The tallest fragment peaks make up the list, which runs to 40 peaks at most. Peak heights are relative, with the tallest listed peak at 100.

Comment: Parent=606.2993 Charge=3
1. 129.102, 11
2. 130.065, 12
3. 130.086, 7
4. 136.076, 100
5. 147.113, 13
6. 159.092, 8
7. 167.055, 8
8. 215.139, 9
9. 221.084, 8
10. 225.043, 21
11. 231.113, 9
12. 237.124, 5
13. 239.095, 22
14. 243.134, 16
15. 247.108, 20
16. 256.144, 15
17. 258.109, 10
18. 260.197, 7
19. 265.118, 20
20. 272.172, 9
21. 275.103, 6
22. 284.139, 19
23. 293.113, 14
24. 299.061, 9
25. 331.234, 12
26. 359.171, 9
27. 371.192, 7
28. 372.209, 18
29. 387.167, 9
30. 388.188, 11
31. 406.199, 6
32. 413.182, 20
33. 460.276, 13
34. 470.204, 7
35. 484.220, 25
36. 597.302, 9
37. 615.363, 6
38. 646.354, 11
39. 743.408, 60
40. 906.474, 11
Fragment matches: 147.113 [y1 +K], 260.197 [y2 +L], 331.234 [y3 +A], 460.276 [y4 +E], 646.354 [y5 +W], 743.408 [y6 +P], 372.209 [y6++], 906.474 [y7 +Y], 293.113 [b2 +EY], 406.199 [b3 +L], 129.102 [y1-H2O], 130.086 [y1-NH3], 275.103 [b2-H2O], 388.188 [b3-H2O], 265.118 [a2], 215.139 [internal LE-CO], 243.134 [internal LE], 256.144 [internal PW-CO], 258.109 [internal EQ], 284.139 [internal PW], 371.192 [internal LEQ], 387.167 [internal WEA], 413.182 [internal PWE], 484.220 [internal PWEA], 597.302 [internal PWEAL], 136.076 [imm(Y)], 159.092 [imm(W)]
Ranked matches:
  EYLEQFTYPWEALK	99%
Chemical formula: C88H121N17O25; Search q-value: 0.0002; Order taken from the database: E1-Y2, E4-T7

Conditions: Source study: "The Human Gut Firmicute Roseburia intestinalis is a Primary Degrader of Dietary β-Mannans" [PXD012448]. The sample originates from Roseburia intestinalis L1-82. Experimental condition: strain: L1-82; genome: PRJNA30005; medium: YCFA with 0.5% acetylated galactoglucomannan; time: mid-exponential phase. Proteins were digested with trypsin. Instrument: Q Exactive; fragmentation: HCD.